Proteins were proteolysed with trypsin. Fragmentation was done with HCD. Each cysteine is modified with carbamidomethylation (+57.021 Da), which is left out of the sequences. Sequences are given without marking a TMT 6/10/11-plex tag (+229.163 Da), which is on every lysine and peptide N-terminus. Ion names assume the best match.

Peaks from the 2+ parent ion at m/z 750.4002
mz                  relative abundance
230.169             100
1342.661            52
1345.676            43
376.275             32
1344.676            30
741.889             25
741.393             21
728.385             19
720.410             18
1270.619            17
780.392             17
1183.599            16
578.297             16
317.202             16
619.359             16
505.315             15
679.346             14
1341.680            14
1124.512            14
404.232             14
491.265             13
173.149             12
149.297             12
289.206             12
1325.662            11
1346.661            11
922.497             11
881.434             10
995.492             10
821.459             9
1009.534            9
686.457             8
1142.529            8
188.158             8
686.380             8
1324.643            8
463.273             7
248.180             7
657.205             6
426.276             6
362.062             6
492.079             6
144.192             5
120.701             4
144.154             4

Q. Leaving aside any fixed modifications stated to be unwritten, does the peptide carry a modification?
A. No modification to report.

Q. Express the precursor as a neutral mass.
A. Neutral mass: 1498.786 Da; formula: (m/z − 1.00728) × 2.

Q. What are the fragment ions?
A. 376.28 = y1 +K | 505.32 = y2 +E | 619.36 = y3 +N | 720.41 = y4 +T | 821.46 = y5 +T | 922.50 = y6 +T | 1009.53 = y7 +S | 1183.60 = y9 +SS | 317.20 = b1 +S | 404.23 = b2 +S | 491.27 = b3 +S | 578.30 = b4 +S | 679.35 = b5 +T | 780.39 = b6 +T | 881.43 = b7 +T | 995.49 = b8 +N | 1124.51 = b9 +E | 289.21 = a1 | 463.27 = a3 | 741.39 = p-H2O++ | 741.89 = p-NH3++ | 230.17 = whole tag

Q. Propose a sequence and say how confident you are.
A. SSSSTTTNEK, probability 99%